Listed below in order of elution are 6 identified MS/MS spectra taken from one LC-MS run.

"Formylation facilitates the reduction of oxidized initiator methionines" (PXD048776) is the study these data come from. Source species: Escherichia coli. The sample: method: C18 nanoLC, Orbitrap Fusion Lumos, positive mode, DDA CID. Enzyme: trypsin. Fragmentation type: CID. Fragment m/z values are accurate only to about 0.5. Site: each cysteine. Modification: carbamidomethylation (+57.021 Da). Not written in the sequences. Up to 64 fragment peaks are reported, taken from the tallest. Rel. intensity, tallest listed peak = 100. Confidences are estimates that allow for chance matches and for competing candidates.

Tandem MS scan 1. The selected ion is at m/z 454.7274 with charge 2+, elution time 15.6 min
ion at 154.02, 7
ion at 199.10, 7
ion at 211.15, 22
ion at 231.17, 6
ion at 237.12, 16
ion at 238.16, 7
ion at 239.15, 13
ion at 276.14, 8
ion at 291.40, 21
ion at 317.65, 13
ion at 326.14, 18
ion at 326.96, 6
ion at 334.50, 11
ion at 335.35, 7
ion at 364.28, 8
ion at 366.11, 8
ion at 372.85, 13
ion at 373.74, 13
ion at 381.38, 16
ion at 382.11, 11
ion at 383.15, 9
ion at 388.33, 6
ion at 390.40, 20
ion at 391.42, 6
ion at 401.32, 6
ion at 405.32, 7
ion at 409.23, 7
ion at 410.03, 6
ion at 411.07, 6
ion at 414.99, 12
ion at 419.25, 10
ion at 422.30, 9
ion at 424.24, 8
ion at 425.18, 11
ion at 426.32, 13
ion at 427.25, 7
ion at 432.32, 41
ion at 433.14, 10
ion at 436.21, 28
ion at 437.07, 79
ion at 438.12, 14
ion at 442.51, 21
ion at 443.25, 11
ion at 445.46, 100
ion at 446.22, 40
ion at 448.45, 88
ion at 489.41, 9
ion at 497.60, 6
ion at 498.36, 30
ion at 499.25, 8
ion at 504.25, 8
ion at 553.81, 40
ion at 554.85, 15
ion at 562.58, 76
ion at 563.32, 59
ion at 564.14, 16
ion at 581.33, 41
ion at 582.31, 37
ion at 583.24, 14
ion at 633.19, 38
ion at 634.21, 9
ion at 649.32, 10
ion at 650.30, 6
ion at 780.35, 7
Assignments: 504.25 = y5, 633.19 = y6 +E, 405.32 = b3 +FKE, 276.14 = b2 or y2, 445.46 = precursor-H2O++, 634.21 = y6 M+1
Putative peptide: FKEGGNEK, probability 0.95
Calculated monoisotopic mass: 907.4399 Da; Explained intensity: 14%; Protein: 2-dehydro-3-deoxyphosphooctonate aldolase (kdsA, Q8XDE7); Organism: Escherichia coli

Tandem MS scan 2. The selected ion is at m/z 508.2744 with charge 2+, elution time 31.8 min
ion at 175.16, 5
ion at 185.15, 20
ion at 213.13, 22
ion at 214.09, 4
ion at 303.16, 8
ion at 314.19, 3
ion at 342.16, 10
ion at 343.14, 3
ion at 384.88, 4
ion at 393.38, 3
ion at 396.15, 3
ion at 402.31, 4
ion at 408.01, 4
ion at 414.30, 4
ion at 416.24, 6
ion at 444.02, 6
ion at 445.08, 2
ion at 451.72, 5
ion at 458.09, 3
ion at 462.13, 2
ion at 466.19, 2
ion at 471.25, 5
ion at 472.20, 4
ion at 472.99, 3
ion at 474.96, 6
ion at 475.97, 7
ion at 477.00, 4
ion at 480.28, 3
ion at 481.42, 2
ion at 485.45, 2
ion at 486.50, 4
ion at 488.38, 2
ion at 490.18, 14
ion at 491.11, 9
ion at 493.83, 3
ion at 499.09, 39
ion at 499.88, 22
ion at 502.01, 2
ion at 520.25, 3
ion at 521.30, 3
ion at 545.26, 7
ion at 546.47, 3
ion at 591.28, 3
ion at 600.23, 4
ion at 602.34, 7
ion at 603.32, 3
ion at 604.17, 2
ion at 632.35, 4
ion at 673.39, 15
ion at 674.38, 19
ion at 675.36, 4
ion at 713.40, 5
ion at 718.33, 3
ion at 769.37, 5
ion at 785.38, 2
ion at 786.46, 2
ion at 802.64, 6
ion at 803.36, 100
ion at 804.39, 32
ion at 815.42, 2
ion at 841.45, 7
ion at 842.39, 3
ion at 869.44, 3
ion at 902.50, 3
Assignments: 175.16 = y1 +R, 303.16 = y2 +Q, 416.24 = y3 +L, 545.26 = y4 +E, 674.38 = y5 +E, 803.36 = y6 +E, 902.50 = y7 +V, 213.13 = b2 +IV, 342.16 = b3 +E, 471.25 = b4 +E, 600.23 = b5 +E, 713.40 = b6 +L, 841.45 = b7 +Q, 785.38 = y6-H2O, 185.15 = a2, 314.19 = a3, 499.09 = precursor-H2O++, 675.36 = y5 M+1, 804.39 = y6 M+1, 842.39 = b7 M+1
Putative peptide: IVEEELQR, probability 0.99
Calculated monoisotopic mass: 1014.5346 Da; Explained intensity: 60%; Protein: Glutamate synthase [NADPH] large chain (gltB, P09831); Organism: Escherichia coli

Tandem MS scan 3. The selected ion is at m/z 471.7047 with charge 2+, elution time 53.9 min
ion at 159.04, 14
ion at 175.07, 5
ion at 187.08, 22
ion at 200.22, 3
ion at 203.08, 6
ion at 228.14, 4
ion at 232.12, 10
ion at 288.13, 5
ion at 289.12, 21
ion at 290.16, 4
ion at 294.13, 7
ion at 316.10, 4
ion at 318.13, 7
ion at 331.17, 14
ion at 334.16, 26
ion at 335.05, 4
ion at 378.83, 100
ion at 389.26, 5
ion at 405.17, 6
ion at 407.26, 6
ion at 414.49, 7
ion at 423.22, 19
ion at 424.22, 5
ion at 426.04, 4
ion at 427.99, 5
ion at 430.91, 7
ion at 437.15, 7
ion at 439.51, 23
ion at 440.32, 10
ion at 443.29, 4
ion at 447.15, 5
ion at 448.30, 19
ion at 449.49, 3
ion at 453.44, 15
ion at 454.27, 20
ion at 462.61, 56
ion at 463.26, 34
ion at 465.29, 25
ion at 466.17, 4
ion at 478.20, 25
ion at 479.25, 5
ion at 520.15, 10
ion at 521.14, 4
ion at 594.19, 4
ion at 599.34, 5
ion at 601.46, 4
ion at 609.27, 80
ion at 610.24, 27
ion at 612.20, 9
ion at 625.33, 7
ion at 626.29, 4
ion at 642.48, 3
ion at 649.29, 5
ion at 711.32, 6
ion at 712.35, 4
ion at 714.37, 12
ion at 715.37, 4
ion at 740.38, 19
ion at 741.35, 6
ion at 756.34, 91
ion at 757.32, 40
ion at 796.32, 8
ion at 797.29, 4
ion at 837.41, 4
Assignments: 294.13 = y2 +M[Oxidation]K, 423.22 = y3 +E, 609.27 = y4 +W, 756.34 = y5 +F, 378.83 = y5++, 187.08 = b2 +DA, 334.16 = b3 +F, 520.15 = b4 +W, 649.29 = b5 +E, 796.32 = b6 +M[Oxidation], 316.10 = b3-H2O, 462.61 = precursor-H2O++, 424.22 = y3 M+1, 521.14 = b4 M+1, 610.24 = y4 M+1, 757.32 = y5 M+1, 797.29 = b6 M+1
Putative peptide: DAFWEM[Oxidation]K, probability 0.99
Calculated monoisotopic mass: 941.3953 Da; Explained intensity: 55%; Protein: Cytochrome bo(3) ubiquinol oxidase subunit 1 (cyoB, P0ABJ0); Organism: Escherichia coli

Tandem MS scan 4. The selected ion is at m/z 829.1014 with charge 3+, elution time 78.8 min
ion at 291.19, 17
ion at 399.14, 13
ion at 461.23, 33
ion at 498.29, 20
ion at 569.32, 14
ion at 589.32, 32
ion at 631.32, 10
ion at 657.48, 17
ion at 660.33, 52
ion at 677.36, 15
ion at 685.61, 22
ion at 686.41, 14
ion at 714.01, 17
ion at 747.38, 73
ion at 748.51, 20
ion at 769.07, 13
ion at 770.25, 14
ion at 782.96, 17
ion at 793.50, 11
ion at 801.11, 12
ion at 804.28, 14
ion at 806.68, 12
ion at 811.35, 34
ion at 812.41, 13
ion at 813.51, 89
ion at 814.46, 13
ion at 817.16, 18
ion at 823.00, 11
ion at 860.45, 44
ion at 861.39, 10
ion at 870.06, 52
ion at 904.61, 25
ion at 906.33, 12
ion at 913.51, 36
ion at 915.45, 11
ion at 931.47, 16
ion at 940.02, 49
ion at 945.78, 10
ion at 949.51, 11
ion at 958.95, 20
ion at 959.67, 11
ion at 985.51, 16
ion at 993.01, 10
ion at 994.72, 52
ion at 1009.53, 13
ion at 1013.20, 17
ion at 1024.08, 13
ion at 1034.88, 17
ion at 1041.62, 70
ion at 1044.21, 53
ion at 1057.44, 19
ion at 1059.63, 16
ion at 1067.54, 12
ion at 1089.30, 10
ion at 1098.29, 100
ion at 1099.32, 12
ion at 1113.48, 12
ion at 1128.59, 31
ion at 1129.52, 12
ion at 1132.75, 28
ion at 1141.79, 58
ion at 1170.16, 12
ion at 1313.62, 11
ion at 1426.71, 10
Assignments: 291.19 = y3 +SGK, 461.23 = y5 +GL, 589.32 = y6 +Q, 660.33 = y7 +A, 747.38 = y8 +S, 860.45 = y9 +L, 931.47 = y10 +A, 1059.63 = y11 +Q, 801.11 = y18++, 915.45 = y20++ +ND, 958.95 = y21++ +S, 994.72 = y22++ +A, 1044.21 = y23++ +V, 399.14 = b4, 498.29 = b5 +V, 569.32 = b6 +A, 770.25 = b8 +SN, 1057.44 = b11 +DAT, 1128.59 = b12 +A, 1313.62 = b15 +GGA, 657.48 = b15++, 1426.71 = b16 +I, 714.01 = b16++, 813.51 = b18++ +QA, 870.06 = b19++ +L, 913.51 = b20++ +S, 1013.20 = b22++ +AQ, 1041.62 = b23++ +G, 1098.29 = b24++ +L, 1141.79 = b25++ +S, 1170.16 = b26++ +G, 985.51 = y22-H2O++, 769.07 = b17-H2O++, 904.61 = b20-H2O++, 940.02 = b21-H2O++, 1132.75 = b25-H2O++, 748.51 = y8 M+1, 861.39 = y9 M+1, 1129.52 = b12 M+1
Putative peptide: IDAVVASNDATAGGAIQALSAQGLSGK, probability 0.99
Calculated monoisotopic mass: 2484.2820 Da; Explained intensity: 78%; Protein: D-xylose-binding periplasmic protein (xylF, P37387); Organism: Escherichia coli

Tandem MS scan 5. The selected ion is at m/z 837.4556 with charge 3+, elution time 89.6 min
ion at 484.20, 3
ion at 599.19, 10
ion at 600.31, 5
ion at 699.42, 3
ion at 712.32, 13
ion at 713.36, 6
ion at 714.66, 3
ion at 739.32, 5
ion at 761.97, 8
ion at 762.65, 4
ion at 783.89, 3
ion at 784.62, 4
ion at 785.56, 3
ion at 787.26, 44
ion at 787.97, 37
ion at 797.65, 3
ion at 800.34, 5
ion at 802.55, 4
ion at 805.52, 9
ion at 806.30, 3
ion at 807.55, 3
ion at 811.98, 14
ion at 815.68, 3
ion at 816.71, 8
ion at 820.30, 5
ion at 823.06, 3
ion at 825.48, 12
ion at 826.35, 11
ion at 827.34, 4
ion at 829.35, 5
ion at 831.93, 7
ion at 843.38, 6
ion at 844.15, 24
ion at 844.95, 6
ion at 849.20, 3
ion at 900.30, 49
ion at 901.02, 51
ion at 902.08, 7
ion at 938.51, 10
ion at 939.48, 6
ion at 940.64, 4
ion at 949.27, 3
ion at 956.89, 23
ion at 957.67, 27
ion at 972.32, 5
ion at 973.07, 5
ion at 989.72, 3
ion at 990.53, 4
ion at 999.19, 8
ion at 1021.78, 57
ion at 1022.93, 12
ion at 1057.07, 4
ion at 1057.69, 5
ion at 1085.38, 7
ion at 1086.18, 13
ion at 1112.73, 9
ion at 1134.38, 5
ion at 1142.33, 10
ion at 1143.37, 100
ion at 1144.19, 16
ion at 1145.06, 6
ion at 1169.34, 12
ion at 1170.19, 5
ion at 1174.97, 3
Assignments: 787.26 = y14++, 900.30 = y16++ +LI, 956.89 = y17++ +L, 1142.33 = y21++, 599.19 = b6, 825.48 = b8 +LL, 938.51 = b9 +I, 712.32 = b7 or b14++, 600.31 = b6 M+1, 939.48 = b9 M+1
Putative peptide: IIDGAELLIPM[Oxidation]AGLINKEDELAR, probability 0.90
Calculated monoisotopic mass: 2509.3462 Da; Explained intensity: 24%; Protein: Valine--tRNA ligase (valS, Q8XCB3); Organism: Escherichia coli

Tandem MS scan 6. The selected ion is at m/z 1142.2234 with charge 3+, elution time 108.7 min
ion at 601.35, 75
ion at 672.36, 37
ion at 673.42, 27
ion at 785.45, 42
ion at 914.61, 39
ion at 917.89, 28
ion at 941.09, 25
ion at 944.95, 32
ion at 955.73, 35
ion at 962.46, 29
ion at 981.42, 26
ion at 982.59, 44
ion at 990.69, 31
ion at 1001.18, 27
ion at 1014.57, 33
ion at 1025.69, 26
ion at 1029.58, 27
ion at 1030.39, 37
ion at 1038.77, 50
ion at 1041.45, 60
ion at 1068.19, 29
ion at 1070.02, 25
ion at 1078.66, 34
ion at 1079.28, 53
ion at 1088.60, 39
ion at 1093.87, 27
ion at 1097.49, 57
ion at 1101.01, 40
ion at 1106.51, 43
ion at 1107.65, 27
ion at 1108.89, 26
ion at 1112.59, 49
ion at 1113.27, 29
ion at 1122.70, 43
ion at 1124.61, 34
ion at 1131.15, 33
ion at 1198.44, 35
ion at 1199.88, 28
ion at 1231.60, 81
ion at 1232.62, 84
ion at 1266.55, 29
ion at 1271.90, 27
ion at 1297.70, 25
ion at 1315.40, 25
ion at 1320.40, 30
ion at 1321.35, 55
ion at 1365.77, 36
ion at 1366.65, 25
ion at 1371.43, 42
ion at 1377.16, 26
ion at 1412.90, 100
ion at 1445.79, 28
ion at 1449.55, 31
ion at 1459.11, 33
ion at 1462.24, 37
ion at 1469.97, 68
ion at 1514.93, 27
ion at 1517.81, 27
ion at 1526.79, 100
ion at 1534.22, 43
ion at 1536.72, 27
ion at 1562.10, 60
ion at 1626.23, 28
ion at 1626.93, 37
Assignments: 601.35 = y5, 672.36 = y6 +A, 785.45 = y7 +L, 914.61 = y8 +E, 1029.58 = y9 +D, 1231.60 = y11 +SD, 1445.79 = y13 +TL, 1030.39 = y19++, 1514.93 = y29++, 981.42 = b9, 1266.55 = b12 +GEV, 1365.77 = b13 +V, 990.69 = b19++, 1041.45 = b20++ +T, 1097.49 = b21++ +L, 1198.44 = b23++ +SD, 1377.16 = b26++ +DEL, 1412.90 = b27++ +A, 1469.97 = b28++ +N, 1562.10 = b30++ +LA, 1626.23 = b31++ +Q, 1366.65 = b13 M+1
Putative peptide: VCHEVGLDAGEVVIGSDIETLSDDELANLAQR, probability 0.99
Calculated monoisotopic mass: 3423.6464 Da; Explained intensity: 39%; Protein: Magnesium-transporting ATPase, P-type 1 (mgtA, P0ABB9); Organism: Escherichia coli